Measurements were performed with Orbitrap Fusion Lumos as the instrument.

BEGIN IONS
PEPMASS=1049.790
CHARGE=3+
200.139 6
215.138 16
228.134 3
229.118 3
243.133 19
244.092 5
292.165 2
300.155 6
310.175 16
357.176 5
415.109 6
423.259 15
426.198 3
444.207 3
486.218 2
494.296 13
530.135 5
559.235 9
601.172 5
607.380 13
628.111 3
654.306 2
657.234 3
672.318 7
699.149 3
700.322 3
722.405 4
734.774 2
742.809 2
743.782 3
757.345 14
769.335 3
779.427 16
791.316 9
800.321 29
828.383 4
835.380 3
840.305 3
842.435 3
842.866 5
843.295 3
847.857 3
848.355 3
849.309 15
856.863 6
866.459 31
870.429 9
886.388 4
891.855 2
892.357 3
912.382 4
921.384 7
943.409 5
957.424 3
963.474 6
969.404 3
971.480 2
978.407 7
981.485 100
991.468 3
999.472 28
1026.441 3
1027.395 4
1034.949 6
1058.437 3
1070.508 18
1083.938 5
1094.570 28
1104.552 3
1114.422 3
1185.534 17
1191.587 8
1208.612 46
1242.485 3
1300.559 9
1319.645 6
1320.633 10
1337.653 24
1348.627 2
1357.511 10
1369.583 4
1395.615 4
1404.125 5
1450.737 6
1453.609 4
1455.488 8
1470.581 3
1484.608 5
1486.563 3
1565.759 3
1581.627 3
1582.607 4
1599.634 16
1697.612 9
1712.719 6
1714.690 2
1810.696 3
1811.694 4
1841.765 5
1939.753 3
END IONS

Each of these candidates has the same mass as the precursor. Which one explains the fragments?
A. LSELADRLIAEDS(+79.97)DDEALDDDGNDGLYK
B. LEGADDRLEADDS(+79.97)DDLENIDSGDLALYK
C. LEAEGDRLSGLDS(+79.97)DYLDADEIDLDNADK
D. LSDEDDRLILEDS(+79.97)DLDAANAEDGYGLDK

B, LEGADDRLEADDS(+79.97)DDLENIDSGDLALYK.

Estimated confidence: almost certain
Annotation:
310.175  y2
423.259  y3
494.296  y4
607.380  y5
722.405  y6
779.427  y7
866.459  y8
981.485  y9
1094.570  y10
1208.612  y11
1337.653  y12
1450.737  y13
1565.759  y14
243.133  b2
300.155  b3
486.218  b5
757.345  b7
870.429  b8
999.472  b9
1070.508  b10
1185.534  b11
1300.559  b12
1697.612  b15
849.309  b15^2
1810.696  b16
1939.753  b17
1027.395  b18^2
1083.938  b19^2
292.165  y2-18
963.474  y9-18
1191.587  y11-17
1319.645  y12-18
1320.633  y12-17
1404.125  y26-98^2
1369.583  b13-98
1484.608  b14-98
742.809  b14-98^2
1599.634  b15-98
800.321  b15-98^2
840.305  b15-18^2
1712.719  b16-98
856.863  b16-98^2
1841.765  b17-98
921.384  b17-98^2
978.407  b18-98^2
1034.949  b19-98^2
215.138  a2
842.435  a8
971.480  a9
200.139  internal NI-28
228.134  internal NI
229.118  internal DL
244.092  internal EN
357.176  internal LEN
1811.694  b16 13C